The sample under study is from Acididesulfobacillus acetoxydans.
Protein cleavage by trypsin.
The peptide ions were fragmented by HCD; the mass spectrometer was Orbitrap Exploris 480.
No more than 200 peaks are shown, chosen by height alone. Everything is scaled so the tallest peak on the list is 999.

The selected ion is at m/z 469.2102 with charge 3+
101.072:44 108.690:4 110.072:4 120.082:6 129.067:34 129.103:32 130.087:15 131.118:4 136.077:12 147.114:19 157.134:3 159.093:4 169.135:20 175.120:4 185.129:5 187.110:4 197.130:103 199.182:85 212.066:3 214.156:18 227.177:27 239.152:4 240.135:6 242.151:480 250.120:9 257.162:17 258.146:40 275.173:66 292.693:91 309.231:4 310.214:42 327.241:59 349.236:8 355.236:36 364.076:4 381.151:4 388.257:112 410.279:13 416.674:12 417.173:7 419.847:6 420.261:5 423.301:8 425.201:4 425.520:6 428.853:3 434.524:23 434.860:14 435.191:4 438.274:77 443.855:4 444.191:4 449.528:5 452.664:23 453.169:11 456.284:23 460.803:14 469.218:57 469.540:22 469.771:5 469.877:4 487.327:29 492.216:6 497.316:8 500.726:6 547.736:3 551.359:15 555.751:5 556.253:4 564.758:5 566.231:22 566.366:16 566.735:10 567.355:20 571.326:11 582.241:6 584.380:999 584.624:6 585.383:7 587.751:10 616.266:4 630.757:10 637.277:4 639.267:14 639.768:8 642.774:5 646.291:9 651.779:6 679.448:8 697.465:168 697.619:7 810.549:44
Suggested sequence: NYQTMLDLNAGK + a calcium ion in place of two protons (+37.947 Da) (site open)
Probability correct: 0.35
Next best: another sequence or form (prob. 0.65)
Precursor neutral mass: 1404.609 Da
Labelled peaks:
mz,ion
101.072,imm Q
129.103,y1-H2O
130.087,y1-NH3
136.077,imm Y
147.114,y1
187.110,y2-NH3
250.120,a2
257.162,y3-H2O
258.146,y3-NH3
275.173,y3
492.216,y9-NH3++
500.726,y9++
555.751,y10-H2O++
556.253,y10-H2O++ iso1
564.758,y10++
637.277,y11-H2O++
646.291,y11++